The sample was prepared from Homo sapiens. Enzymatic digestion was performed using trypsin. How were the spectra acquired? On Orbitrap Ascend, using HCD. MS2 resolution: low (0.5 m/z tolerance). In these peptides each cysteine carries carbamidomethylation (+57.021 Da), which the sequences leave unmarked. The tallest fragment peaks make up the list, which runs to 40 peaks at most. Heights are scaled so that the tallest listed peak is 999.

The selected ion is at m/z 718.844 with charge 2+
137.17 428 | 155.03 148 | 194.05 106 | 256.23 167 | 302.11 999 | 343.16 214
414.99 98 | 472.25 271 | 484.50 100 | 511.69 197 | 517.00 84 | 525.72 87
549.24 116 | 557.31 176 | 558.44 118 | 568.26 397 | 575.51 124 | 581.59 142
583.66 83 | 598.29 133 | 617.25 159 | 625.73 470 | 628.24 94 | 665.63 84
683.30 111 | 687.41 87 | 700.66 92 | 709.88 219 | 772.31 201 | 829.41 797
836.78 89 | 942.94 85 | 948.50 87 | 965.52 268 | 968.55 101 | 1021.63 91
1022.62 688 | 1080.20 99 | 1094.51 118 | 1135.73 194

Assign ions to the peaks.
{"b3": 302.11, "y8": 829.41, "y10": 1022.62, "y12++": 625.73, "y1-H2O": 137.17, "y11++": 568.26, "b5 or y4": 472.25, "y9": 965.52, "parent-H2O++": 709.88, "y3": 343.16, "y7": 772.31, "y11": 1135.73, "y2": 256.23, "y1": 155.03, "b11": 1094.51, "y13++": 683.30, "y9-NH3 or b10-NH3": 948.50}

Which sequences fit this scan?
ADDLGK[Label:13C(6)15N(2)]GGNEESTK[Label:13C(6)15N(2)] [high]

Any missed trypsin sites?
No missed cleavages.

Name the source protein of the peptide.
Superoxide dismutase [Cu-Zn] (SOD1, P00441), residues 124 to 137.

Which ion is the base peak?
m/z 302.11 is b3: the first 3 residues (ADD), charge 1+.

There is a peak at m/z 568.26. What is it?
m/z 568.26 is labelled y11++, which refers to the last 11 residues (LGKGGNEESTK), charge 2+.